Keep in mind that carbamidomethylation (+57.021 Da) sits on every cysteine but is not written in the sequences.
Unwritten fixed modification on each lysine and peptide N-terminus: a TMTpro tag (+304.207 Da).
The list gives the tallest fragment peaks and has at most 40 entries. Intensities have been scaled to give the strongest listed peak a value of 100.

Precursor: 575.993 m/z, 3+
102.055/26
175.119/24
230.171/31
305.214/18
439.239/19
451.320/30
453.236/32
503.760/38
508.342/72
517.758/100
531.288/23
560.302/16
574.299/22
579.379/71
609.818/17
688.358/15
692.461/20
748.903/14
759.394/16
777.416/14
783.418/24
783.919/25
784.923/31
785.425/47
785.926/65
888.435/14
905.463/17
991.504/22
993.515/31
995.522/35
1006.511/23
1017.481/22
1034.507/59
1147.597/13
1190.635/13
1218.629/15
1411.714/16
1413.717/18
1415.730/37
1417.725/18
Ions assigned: y1 +K (451.320), y2 +G (508.342), y3 +A (579.379), y4 +I (692.461), b5 (905.463), b5^2 (453.236), b6 +E (1034.507), b6^2 (517.758), b7 +I (1147.597), b7^2 (574.299), b8 +A (1218.629), b8^2 (609.818), b3-NH3 (688.358), b4-NH3 (759.394), b5-NH3 (888.435), b6-NH3 (1017.481), a6 (1006.511), a8 (1190.635), imm E (102.055), intact tag (305.214)
Peptide candidates: {"RDEAEEIAGK": "99%"}
Monoisotopic mass: 1724.9554 Da | Explained intensity: 53% | Bond coverage: 5 of 9 | Residues the ladder does not order: R1-E5

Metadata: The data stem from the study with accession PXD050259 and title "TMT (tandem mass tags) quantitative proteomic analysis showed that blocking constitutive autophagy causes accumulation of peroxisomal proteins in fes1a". In terms of species, the sample is from Arabidopsis thaliana. Cleavage enzyme: trypsin. Data were collected with HCD fragmentation on Q Exactive HF.